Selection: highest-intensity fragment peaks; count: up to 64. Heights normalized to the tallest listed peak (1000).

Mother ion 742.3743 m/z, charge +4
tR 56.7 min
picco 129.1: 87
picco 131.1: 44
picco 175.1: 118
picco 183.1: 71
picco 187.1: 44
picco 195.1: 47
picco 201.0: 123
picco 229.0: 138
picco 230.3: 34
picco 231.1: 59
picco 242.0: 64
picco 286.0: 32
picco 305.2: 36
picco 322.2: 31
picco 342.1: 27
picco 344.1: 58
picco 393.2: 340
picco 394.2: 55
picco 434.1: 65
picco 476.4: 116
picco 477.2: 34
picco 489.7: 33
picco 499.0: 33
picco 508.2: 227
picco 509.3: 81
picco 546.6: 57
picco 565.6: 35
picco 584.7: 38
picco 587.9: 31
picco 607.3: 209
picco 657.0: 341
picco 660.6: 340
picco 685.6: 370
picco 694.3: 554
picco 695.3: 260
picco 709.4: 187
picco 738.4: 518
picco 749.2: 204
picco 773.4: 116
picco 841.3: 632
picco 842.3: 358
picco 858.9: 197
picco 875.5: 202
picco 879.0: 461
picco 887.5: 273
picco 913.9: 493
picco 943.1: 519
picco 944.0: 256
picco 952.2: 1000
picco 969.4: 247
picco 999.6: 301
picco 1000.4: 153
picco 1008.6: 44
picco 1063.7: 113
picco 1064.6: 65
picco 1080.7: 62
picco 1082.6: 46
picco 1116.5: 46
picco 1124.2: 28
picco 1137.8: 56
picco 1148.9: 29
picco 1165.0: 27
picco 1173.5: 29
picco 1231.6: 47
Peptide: LDDSSSAFRSPRPQPDKLQFSVDAFR
Match probability: 99%
PTMs: none | Molecular formula: C130H200N38O42 | Error: -0.0 ppm | Matched intensity: 52% | Cleavages seen: 12 of 25 | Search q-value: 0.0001 | Neutral mass: 2965.468 Da
Peak annotations: y1 +R (175.1), y2 +F (322.2), y3 +A (393.2), y4 +D (508.2), y5 +V (607.3), y6 +S (694.3), y7 +F (841.3), y8 +Q (969.4), y9 +L (1082.6), y23+++ (875.5), b2 +LD (229.0), b3 +D (344.1), b16++ (879.0), b17++ +K (943.1), b18++ +L (999.6), b23+++ (858.9), y2-NH3 (305.2), a2 (201.0), b12++ or b18-H2O+++ (660.6), b19++ or y18-H2O++ (1063.7), y3 isotope (394.2), y4 isotope (509.3), y6 isotope (695.3), y7 isotope (842.3)

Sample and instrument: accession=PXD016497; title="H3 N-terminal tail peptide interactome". Species: Xenopus laevis. Protease: trypsin. The peptide ions were fragmented by HCD; the mass spectrometer was Orbitrap Fusion. Fragment masses are of low resolution, good to about 0.5 m/z.